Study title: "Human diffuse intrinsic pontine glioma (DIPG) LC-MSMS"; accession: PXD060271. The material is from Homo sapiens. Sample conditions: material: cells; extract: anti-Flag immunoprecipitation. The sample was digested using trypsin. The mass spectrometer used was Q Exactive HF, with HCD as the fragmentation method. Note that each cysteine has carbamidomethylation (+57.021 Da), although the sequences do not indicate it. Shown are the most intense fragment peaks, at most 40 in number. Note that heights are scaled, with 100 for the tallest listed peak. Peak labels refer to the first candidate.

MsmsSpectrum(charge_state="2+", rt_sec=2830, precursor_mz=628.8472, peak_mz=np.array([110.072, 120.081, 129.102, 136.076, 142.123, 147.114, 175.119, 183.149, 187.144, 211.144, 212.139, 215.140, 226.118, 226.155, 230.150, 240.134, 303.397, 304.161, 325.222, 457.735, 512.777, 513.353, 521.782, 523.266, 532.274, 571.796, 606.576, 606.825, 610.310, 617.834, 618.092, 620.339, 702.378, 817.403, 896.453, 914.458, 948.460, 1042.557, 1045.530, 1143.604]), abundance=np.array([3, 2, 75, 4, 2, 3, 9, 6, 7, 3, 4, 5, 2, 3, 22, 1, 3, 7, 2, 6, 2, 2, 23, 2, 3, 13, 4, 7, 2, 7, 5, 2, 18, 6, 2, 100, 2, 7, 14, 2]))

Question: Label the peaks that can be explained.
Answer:
175.119,y1 +R
304.161,y2 +E
532.274,y4 +VE
702.378,y6 +GI
817.403,y7 +D
914.458,y8 +P
457.735,y8++
1042.557,y9 +K
521.782,y9++
1143.604,y10 +T
215.140,b2 +IT
896.453,y8-H2O
512.777,y9-H2O++
325.222,b3-H2O
187.144,a2
620.339,precursor-NH3++
212.139,int(TK-H2O)
226.155,int(KP)
230.150,int(TK)

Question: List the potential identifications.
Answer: {"ITKPDGIVEER": "confident, 99%"}

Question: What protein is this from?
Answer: HCLS1-associated protein X-1 (HAX1, O00165), residues 216 to 226.